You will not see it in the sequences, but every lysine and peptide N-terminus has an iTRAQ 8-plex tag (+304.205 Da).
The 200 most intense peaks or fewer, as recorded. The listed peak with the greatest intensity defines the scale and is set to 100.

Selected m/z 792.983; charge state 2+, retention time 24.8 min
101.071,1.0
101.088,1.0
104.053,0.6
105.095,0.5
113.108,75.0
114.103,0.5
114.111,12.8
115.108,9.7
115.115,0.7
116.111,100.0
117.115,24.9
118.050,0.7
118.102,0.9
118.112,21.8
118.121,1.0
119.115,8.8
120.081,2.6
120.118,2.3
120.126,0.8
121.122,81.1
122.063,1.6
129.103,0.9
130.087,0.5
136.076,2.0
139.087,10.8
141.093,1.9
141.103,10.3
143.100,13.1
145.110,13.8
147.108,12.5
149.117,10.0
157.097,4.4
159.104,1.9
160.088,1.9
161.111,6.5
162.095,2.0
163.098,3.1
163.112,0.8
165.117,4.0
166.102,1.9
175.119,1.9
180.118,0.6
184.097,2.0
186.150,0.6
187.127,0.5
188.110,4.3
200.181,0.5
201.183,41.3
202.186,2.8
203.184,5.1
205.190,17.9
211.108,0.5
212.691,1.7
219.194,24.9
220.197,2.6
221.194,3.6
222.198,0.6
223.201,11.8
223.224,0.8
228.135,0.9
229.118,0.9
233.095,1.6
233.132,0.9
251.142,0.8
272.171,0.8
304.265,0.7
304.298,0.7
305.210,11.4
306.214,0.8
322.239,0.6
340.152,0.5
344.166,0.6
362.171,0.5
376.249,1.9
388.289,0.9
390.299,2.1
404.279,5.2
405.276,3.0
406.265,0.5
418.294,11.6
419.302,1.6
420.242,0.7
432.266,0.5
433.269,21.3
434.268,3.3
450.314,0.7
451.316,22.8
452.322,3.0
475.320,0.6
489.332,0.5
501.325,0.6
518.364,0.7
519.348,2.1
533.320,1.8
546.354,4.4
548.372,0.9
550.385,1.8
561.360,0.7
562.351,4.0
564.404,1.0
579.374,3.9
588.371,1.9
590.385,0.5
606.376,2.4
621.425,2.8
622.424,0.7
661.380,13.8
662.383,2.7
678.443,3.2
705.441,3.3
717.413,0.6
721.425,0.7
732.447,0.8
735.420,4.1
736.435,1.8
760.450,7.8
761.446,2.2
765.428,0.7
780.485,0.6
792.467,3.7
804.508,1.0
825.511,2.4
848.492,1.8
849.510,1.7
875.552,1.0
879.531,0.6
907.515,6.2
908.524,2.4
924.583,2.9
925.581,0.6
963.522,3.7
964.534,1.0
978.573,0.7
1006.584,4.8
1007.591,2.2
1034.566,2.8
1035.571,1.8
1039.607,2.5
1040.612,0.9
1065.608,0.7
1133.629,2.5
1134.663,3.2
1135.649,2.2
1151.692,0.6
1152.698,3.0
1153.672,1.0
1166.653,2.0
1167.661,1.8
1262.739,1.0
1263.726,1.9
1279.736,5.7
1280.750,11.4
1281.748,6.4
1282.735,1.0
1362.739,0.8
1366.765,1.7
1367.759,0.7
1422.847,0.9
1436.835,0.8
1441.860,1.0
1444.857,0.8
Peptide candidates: {"QIDVFVQK": 0.99}
Mods: only the fixed ones; Molecular formula: C59[13C]14H121N17[15N]2O19; Theoretical neutral mass: 1583.9497 Da; Cleavages seen: 7 of 7; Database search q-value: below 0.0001; Observed mass: 1583.951 Da; Order not fixed by the main ion series: none
Peak annotations:
Q immonium: 101.071
reporter: 113.108
reporter: 114.103
reporter: 114.111
reporter: 115.108
reporter: 115.115
reporter: 116.111
reporter: 117.115
reporter: 118.102
reporter: 118.112
reporter: 118.121
reporter: 119.115
reporter: 120.118
reporter: 121.122
cleaved tag: 305.210
cleaved tag 13C: 306.214
int(DVF): 362.171
a1+: 405.276
b1+: 433.269
b1+ 13C: 434.268
y1+: 451.316
y1+ 13C: 452.322
a2+: 518.364
b2+: 546.354
y2-H2O+: 561.360
y2-NH3+: 562.351
y2+: 579.374
b3+: 661.380
b3+ 13C: 662.383
y3+: 678.443
b4+: 760.450
y4+: 825.511
b5+: 907.515
b5+ 13C: 908.524
y5+: 924.583
y5+ 13C: 925.581
b6+: 1006.584
b6+ 13C: 1007.591
y6+: 1039.607
y6+ 13C: 1040.612
y7+: 1152.698
Likely also present: LTSEIDAVK/2 at m/z 792.47, with y2+ 550.385, b3+ 606.376, y3+ 621.425, b4+ 735.420, b6+ 963.522, y6+ 978.573, b7+ 1034.566, y7+ 1065.608, b8+ 1133.629, y8+ 1166.653

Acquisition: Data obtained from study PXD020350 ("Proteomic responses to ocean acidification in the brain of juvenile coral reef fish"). Species of origin: Acanthochromis polyacanthus. Sample conditions: material: whole brain; time: juvenile, 5 weeks old; extract: protein, tryptic peptides, SCX fractionated; mixed channels: control and elevated CO2 (short-term, long-term, inter-generational) for sensitive and tolerant parental phenotypes. The enzyme used for digestion was trypsin. Source instrument: Q Exactive HF.